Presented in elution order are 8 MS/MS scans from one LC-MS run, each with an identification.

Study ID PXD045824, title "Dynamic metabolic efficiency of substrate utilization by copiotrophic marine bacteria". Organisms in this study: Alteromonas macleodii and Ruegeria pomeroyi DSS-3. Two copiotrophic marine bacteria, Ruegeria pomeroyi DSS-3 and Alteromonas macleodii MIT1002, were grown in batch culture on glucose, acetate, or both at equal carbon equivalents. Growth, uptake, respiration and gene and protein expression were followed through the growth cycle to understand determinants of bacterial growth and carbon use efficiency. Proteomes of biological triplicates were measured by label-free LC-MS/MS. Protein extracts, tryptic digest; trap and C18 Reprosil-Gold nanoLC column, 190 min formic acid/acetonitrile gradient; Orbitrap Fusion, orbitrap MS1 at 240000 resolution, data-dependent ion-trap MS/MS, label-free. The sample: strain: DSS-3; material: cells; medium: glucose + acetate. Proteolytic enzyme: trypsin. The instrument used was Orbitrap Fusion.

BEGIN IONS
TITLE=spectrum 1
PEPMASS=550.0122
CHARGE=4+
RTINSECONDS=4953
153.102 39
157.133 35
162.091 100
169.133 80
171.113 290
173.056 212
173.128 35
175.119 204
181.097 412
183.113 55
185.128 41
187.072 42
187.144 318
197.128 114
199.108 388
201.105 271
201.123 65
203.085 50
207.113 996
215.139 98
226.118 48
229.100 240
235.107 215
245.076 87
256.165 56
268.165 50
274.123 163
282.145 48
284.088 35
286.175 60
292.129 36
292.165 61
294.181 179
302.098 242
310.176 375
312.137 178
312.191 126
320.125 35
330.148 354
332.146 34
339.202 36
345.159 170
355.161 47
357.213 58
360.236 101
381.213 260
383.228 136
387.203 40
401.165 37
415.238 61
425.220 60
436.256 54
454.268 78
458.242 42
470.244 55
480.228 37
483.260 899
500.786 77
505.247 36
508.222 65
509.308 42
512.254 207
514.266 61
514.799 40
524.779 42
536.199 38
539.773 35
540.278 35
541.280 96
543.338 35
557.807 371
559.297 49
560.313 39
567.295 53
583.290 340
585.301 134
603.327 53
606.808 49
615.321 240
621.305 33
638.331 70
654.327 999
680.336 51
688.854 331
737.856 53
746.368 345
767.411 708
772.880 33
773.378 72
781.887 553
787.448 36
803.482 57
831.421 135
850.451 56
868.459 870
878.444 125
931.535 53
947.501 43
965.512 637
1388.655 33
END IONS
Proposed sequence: SFGDEVADFDNGRLNAEGKR
ID confidence: almost certain
Close rivals: none close
Error: +0.1 ppm; Bond coverage: 13 of 19; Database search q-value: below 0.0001
Ions assigned:
175.12 → y1
207.11 → a2
235.11 → b2
284.09 → internal-GDE-H2O
292.13 → b3
302.10 → internal-GDE
320.13 → internal-FGD
360.24 → y3
401.17 → internal-GDEV
500.79 → y9 2+
536.20 → b5
557.81 → y10 2+
560.31 → y5
606.81 → y11-NH3 2+
615.32 → y11 2+
680.34 → y12-NH3 2+
688.85 → y12 2+
737.86 → y13-NH3 2+
746.37 → y13 2+
772.88 → y14-H2O 2+
773.38 → y14-NH3 2+
781.89 → y14 2+
787.45 → y7
831.42 → y15 2+
Further peaks fit a co-eluting peptide: MPTIAAMAYK [z=2] - b2 229.10, y2 310.18, b3 330.15, y3 381.21, y4 512.25, b5 514.27, y5 583.29, y6 654.33, y7 767.41, y8 868.46, y9 965.51

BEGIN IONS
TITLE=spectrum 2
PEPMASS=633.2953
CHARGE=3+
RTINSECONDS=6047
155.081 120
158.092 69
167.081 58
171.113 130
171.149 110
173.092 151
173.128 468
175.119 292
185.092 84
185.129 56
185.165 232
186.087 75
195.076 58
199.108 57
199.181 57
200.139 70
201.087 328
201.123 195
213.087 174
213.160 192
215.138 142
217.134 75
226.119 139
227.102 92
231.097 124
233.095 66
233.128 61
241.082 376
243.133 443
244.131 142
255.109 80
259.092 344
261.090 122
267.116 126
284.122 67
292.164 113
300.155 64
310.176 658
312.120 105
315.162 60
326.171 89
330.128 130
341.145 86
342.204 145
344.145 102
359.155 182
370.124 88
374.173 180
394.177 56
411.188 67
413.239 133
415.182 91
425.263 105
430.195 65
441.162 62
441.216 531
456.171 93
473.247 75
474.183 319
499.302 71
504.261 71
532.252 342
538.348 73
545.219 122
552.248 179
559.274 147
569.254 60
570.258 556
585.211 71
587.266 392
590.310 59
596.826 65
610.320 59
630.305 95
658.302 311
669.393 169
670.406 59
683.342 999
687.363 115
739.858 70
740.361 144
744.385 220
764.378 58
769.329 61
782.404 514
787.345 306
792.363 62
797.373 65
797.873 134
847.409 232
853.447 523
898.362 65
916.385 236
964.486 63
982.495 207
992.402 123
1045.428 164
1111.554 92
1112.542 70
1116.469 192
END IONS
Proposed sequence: DKDDIAEEEAVLEMYK
ID confidence: almost certain
Close rivals: none close
Error: -1.2 ppm; Bond coverage: 13 of 15; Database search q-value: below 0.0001
Ions assigned:
171.11 → internal-AV
173.09 → internal-AE-CO
185.13 → internal-IA
185.17 → internal-VL-CO
201.09 → internal-AE
213.16 → internal-VL
215.14 → internal-LE-CO
226.12 → b2-H2O
227.10 → b2-NH3
231.10 → internal-EE-CO
233.10 → internal-EM-CO
241.08 → internal-EE-H2O
243.13 → internal-LE
244.13 → b2
259.09 → internal-EE
261.09 → internal-EM
292.16 → y2-H2O
300.16 → internal-DIA
310.18 → y2
312.12 → internal-AEE-H2O
330.13 → internal-AEE
341.15 → b3-H2O
342.20 → internal-VLE
344.15 → internal-DDI
359.16 → b3
374.17 → internal-LEM
394.18 → b7 2+
413.24 → internal-EAVL
415.18 → internal-DDIA
441.22 → y3
456.17 → b4-H2O
474.18 → b4
552.25 → y4-H2O
559.27 → a5
569.25 → b5-H2O
570.26 → y4
587.27 → b5
630.31 → a6
658.30 → b6
683.34 → y5
769.33 → b7-H2O
782.40 → y6
787.35 → b7
853.45 → y7
916.39 → b8
964.49 → y8-H2O
982.50 → y8
1045.43 → b9
1116.47 → b10
Further peaks fit a co-eluting peptide: DRPYPYDQGSSGPEEALMLLHR [z=4] - y1 175.12, y3 425.26, b4 532.25, y4 538.35, b6 792.36

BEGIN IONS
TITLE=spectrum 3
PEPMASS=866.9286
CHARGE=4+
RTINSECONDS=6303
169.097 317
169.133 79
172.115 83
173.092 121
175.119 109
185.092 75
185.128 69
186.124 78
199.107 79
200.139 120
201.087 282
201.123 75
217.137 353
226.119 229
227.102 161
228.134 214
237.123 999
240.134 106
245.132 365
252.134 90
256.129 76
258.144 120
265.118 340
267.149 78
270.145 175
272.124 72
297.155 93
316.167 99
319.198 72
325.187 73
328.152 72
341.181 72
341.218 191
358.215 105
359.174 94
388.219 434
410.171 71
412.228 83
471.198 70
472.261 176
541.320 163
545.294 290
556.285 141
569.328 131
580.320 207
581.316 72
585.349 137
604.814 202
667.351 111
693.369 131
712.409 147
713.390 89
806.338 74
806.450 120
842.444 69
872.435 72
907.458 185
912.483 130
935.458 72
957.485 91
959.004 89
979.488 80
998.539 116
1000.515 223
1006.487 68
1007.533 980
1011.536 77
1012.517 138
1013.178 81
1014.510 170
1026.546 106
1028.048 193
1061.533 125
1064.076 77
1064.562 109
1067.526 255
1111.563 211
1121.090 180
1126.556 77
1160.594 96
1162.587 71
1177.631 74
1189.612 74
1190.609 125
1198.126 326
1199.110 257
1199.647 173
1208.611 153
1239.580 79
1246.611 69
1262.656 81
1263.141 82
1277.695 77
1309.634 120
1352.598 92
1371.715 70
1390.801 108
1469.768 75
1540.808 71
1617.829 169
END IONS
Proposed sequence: TYYTAGFHEPGAGLSVATNREVFESLSPAHQK
ID confidence: highly likely
Close rivals: none close
Error: +1.6 ppm; Bond coverage: 13 of 31; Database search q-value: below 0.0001
Ions assigned:
226.12 → internal-PGA
237.12 → a2
256.13 → internal-SPA
258.14 → y2-NH3
265.12 → b2
410.17 → b3-H2O
412.23 → y3
471.20 → internal-GFHE
580.32 → y5
667.35 → y6
907.46 → y16 2+
979.49 → y28 3+
1000.52 → y18 2+
1013.18 → y29 3+
1067.53 → y30 3+
1121.09 → y21 2+
1126.56 → y10-NH3
1189.61 → y23-NH3 2+
1198.13 → y23 2+
1262.66 → y24 2+
1352.60 → b13
1371.72 → y12
Further peaks fit a co-eluting peptide: MLLNLPPAVRGDLPPPEAATPETAK [z=3] - b2 245.13, y3 319.20, b3 358.22, b4 472.26, y5 545.29, y10 1014.51, y11 1111.56, y12 1208.61

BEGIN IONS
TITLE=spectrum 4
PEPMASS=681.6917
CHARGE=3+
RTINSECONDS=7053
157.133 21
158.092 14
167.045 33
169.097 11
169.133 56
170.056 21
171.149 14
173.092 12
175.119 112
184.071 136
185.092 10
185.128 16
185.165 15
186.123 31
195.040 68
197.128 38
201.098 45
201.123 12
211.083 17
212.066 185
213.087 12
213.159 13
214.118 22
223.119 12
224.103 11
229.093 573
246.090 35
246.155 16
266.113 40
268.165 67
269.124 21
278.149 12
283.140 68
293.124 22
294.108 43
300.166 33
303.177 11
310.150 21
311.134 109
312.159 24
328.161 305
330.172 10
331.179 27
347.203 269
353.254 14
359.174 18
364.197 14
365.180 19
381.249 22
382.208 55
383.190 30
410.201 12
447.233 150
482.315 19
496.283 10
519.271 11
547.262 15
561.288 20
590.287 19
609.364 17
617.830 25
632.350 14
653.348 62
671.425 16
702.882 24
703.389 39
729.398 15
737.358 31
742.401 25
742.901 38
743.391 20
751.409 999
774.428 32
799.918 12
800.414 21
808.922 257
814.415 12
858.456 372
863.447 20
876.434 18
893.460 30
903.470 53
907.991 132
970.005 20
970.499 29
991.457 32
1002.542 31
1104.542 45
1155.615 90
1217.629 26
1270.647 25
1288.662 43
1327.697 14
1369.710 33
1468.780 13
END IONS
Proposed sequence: NNVVDPVAIIDRFGADTAR
ID confidence: almost certain
Close rivals: none close
Error: -0.6 ppm; Bond coverage: 14 of 18; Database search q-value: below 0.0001
Ions assigned:
157.13 → internal-AI-CO
158.09 → y1-NH3
169.13 → internal-PV-CO
173.09 → internal-TA
175.12 → y1
185.09 → internal-DP-CO
185.13 → internal-AI
186.12 → internal-NV-CO
197.13 → internal-PV
201.10 → a2
211.08 → b2-H2O
212.07 → b2-NH3
213.09 → internal-DP
214.12 → internal-NV
229.09 → b2
246.16 → y2
268.17 → internal-PVA
300.17 → a3
310.15 → b3-H2O
311.13 → b3-NH3
328.16 → b3
347.20 → y3
381.25 → internal-PVAI
383.19 → internal-DPVA
410.20 → b4-NH3
447.23 → y8 2+
561.29 → y10 2+
590.29 → y6
609.36 → internal-PVAIID
617.83 → y11 2+
653.35 → y12 2+
702.88 → y13 2+
703.39 → y13 2+ 13C
737.36 → y7
742.40 → y14-H2O 2+
742.90 → y14-NH3 2+
751.41 → y14 2+
799.92 → y15-H2O 2+
800.41 → y15-NH3 2+
808.92 → y15 2+
858.46 → y16 2+
876.43 → y8-NH3
893.46 → y8
907.99 → y17 2+
991.46 → y9-NH3
1104.54 → y10-NH3
1217.63 → y11-NH3
1288.66 → y12-NH3

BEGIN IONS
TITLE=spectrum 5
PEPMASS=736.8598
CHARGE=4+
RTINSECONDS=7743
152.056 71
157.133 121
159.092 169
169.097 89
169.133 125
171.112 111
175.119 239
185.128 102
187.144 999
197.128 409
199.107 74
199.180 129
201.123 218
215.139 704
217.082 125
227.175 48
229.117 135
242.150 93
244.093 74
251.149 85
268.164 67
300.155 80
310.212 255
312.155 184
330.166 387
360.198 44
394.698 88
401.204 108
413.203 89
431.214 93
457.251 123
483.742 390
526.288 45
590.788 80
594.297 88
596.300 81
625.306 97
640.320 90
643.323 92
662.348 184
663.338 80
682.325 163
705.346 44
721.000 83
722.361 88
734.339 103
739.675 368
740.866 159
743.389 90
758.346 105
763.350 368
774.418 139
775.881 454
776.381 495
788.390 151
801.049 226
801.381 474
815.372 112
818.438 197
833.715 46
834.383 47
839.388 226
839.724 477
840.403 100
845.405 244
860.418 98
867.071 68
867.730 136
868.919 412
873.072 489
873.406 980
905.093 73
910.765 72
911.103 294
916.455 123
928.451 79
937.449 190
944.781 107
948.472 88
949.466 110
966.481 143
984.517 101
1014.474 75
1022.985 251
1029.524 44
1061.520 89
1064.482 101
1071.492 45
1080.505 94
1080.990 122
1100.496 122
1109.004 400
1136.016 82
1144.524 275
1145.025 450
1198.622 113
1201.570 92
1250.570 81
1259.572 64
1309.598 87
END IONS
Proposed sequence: ITITDLAGDGNHWAAEVVDESFRGQSR
ID confidence: almost certain
Close rivals: none close
Error: -0.3 ppm; Bond coverage: 15 of 26; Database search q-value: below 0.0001
Ions assigned:
157.13 → internal-LA-CO
159.09 → imm(W)
175.12 → y1
185.13 → internal-LA
187.14 → a2
197.13 → b2-H2O
201.12 → internal-DL-CO
215.14 → b2
217.08 → internal-TD
229.12 → internal-DL
242.15 → internal-LAG
244.09 → internal-AGD
300.16 → internal-DLA
310.21 → b3-H2O
312.16 → internal-ITD-H2O
330.17 → internal-ITD
401.20 → internal-TDLA
431.21 → internal-TITD
483.74 → y8 2+
526.29 → b5-H2O
590.79 → y10 2+
625.31 → y16 3+
640.32 → y11 2+
682.33 → y18 3+
739.68 → y20 3+
763.35 → y21 3+
775.88 → y14 2+
776.38 → y14 2+ 13C
801.05 → y22 3+
801.38 → y22 3+ 13C
839.39 → y23 3+
839.72 → y23 3+ 13C
868.92 → y15 2+
873.07 → y24 3+
873.41 → y24 3+ 13C
910.77 → y25 3+
928.45 → y16-H2O 2+
937.45 → y16 2+
948.47 → y8-H2O
966.48 → y8
1014.47 → y18-NH3 2+
1022.99 → y18 2+
1064.48 → y9-NH3
1071.49 → y19-H2O 2+
1080.51 → y19 2+
1100.50 → y20-NH3 2+
1109.00 → y20 2+
1136.02 → y21-NH3 2+
1144.52 → y21 2+
1145.03 → y21 2+ 13C

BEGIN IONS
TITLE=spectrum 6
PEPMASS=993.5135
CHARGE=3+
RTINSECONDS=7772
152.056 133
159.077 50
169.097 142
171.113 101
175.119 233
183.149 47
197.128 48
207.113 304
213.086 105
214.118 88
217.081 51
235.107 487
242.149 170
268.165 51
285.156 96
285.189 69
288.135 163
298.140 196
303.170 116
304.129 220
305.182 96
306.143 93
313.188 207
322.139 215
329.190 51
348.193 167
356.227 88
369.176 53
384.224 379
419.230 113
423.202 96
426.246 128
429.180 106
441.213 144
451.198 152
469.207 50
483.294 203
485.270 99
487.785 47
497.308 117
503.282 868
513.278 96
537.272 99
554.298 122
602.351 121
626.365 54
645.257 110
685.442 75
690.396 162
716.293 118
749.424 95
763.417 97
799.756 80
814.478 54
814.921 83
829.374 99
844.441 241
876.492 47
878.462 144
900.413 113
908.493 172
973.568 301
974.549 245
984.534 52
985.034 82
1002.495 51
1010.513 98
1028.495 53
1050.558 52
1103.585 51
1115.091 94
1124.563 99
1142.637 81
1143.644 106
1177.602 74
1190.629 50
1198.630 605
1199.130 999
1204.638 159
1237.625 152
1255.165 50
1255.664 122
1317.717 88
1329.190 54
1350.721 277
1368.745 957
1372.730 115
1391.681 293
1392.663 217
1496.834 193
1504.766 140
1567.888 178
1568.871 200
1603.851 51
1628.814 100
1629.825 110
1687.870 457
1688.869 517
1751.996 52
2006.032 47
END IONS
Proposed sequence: [Gln->pyro-Glu]-QVSAALDRWNILPDDSAGLPLHLSPPGR
ID confidence: highly likely
Close rivals: none close
Error: -7.5 ppm; Bond coverage: 15 of 27; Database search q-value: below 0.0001
Ions assigned:
175.12 → y1
298.14 → b3
329.19 → y3
369.18 → b4
426.25 → y4
513.28 → y5
626.37 → y6
763.42 → y7
814.92 → y16 2+
876.49 → y8
973.57 → y9
985.03 → y19 2+
1010.51 → b9
1124.56 → b10
1143.64 → y11
1204.64 → y22-H2O 2+
1237.63 → b11
1350.72 → b12
1628.81 → y16
1629.83 → y16 13C
2006.03 → b19
Further peaks fit a co-eluting peptide: YASFLPAEMTDALAKPEGSALEGGLVLAR [z=3] - b2 235.11, b3 322.14, b4 469.21, y8 814.48, y14 1368.75, y15 1496.83, y16 1567.89, y18 1752.00

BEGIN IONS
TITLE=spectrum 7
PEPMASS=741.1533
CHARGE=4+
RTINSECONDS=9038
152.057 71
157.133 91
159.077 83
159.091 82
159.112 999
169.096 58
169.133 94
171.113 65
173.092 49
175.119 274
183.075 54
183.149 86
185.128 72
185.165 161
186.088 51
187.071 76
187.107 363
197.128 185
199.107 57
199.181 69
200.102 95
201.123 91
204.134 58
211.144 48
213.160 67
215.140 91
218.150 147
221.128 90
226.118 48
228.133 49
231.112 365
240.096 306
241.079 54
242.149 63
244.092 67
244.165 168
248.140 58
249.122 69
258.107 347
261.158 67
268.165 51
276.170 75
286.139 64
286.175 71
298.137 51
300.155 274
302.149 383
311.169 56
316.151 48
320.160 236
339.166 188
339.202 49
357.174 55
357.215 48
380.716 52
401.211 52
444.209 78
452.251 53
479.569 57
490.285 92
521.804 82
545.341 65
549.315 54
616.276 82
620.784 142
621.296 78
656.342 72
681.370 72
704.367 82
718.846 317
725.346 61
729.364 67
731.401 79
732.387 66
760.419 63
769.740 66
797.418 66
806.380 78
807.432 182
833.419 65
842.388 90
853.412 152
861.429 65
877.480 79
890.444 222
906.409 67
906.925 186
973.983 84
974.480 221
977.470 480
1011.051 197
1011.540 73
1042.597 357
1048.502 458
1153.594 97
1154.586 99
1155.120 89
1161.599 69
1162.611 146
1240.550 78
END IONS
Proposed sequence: SVEQVLADVGGKQFGEFKPMLAELAVAK
ID confidence: highly likely
Close rivals: none close
Error: +5.4 ppm; Bond coverage: 8 of 27; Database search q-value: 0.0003
Ions assigned:
159.11 → y3 2+
169.10 → b2-H2O
187.11 → b2
201.12 → y2-NH3
218.15 → y2
242.15 → internal-AVA
286.14 → internal-ADV
298.14 → b3-H2O
300.16 → internal-LAD
316.15 → b3
339.17 → internal-VEQ-H2O
357.17 → internal-VEQ
444.21 → b4
521.80 → y10 2+
656.34 → b13 2+
1011.05 → y19 2+
1042.60 → y10

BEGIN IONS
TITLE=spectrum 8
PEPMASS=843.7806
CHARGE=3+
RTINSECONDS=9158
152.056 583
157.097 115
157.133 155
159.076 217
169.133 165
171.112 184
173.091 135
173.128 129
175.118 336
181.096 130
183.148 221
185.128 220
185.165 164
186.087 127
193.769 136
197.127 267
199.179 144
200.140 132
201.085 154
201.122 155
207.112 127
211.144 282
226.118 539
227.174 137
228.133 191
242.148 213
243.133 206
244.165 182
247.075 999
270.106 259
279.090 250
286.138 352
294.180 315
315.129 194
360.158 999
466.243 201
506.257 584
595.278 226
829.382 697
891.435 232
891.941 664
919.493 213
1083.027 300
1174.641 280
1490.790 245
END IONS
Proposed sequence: MDLIAQLEAEQIAALGKDIPDFK
ID confidence: highly likely
Close rivals: none close
Error: +0.1 ppm; Bond coverage: 6 of 22; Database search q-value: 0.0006
Ions assigned:
242.15 → internal-ALG
247.08 → b2
294.18 → y2
360.16 → b3
506.26 → y4
919.49 → y8
1174.64 → y11